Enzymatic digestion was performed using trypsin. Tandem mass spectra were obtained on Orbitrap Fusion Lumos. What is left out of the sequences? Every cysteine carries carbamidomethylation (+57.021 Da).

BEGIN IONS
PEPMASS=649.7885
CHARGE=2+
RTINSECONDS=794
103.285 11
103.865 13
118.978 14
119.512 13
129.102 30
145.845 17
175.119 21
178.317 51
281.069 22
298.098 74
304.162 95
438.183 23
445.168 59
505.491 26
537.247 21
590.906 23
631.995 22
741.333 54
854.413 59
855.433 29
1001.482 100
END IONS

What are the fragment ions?
175.119 → y(1)
304.162 → y(2)
741.333 → y(6)
854.413 → y(7)
1001.482 → y(8)
298.098 → b(2)
445.168 → b(3)

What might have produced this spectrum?
CHFIHNADER (almost certain)

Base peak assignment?
You are looking at y(8) at m/z 1001.482, which corresponds to the last 8 residues (FIHNADER), charge 1+.

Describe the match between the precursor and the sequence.
Since the calculated m/z is 649.7884, the error works out to +0.2 ppm.

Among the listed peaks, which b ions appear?
b2 and b3.